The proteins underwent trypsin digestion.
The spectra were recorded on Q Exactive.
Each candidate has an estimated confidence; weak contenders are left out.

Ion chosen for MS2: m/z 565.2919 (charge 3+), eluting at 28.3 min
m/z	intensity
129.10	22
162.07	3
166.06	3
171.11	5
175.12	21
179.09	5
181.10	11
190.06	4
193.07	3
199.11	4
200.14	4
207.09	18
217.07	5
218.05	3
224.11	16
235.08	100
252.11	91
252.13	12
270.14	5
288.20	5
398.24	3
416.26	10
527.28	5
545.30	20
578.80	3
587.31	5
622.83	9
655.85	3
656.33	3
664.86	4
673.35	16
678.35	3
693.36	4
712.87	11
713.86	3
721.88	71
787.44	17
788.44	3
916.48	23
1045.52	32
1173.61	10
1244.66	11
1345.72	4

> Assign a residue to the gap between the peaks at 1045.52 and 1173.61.
Peak-to-peak difference 128.09; matches lysine (K), residue mass 128.09.

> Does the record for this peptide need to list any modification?
Yes - a diglycine remnant of ubiquitin on K9.

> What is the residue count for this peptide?
13 residues in total.

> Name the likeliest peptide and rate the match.
NHPTAKEEK[+114.0429]EQLR
P(correct): 0.90

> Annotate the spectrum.
171.11 → int(PT-CO)
175.12 → y1
181.10 → int(PT-H2O)
199.11 → int(PT)
200.14 → int(AK)
224.11 → a2
235.08 → b2-NH3
252.11 → b2
252.13 → int(PTA-H2O)
270.14 → int(PTA)
288.20 → y2
398.24 → int(PTAK)
416.26 → y3
527.28 → y12+++
545.30 → y4
578.80 → y8-NH3++
587.31 → y8++
622.83 → y9++
656.33 → int(PTAKEE)
673.35 → y10++
712.87 → y11-H2O++
721.88 → y11++
787.44 → y5
916.48 → y6
1045.52 → y7
1173.61 → y8
1244.66 → y9
1345.72 → y10